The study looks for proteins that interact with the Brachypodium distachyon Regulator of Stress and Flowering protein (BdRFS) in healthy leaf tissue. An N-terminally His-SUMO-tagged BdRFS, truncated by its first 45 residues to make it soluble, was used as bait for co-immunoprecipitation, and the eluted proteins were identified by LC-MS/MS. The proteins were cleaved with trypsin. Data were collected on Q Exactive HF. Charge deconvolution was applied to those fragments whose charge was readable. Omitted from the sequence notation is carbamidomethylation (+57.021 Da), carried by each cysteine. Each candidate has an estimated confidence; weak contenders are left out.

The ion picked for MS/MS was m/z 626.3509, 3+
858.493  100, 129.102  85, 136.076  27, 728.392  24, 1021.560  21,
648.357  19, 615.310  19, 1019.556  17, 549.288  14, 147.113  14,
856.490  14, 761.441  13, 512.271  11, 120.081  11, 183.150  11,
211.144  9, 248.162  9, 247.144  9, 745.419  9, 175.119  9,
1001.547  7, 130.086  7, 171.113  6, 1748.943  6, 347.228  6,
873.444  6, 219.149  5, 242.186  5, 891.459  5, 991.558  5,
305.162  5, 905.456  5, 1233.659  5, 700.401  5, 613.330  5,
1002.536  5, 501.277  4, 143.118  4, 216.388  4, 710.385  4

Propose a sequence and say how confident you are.
KSGGLGDLKYPLVSDVTK
Probability correct: 0.99
Also possible: none

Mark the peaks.
y1 = 147.113; y2 = 248.162; y3 = 347.228; y5 = 549.288; y6 = 648.357; y7 = 761.441; y8 = 858.493; y9 = 1021.560; y17 = 1748.943; b7 = 615.310; b8 = 728.392; b9 = 856.490; b10 = 1019.556; y1-H2O = 129.102; y1-NH3 = 130.086; b8-H2O = 710.385; b10-H2O = 1001.547; b10-H2O(2+) = 501.277; a8 = 700.401; a10 = 991.558; int. GL-CO = 143.118; int. GL = 171.113; int. PL-CO = 183.150; int. PL = 211.144; int. LK = 242.186; int. PLVSD = 512.271; imm(Y) = 136.076

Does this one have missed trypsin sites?
2 left uncut: after K1 and K9.

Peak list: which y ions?
y1, y2, y3, y5, y6, y7, y8, y9 and y17.

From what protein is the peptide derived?
2-Cys peroxiredoxin BAS1, chloroplastic (LOC100842398, I1IXL1), residues 154 to 171.

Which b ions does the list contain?
b7, b8, b9 and b10.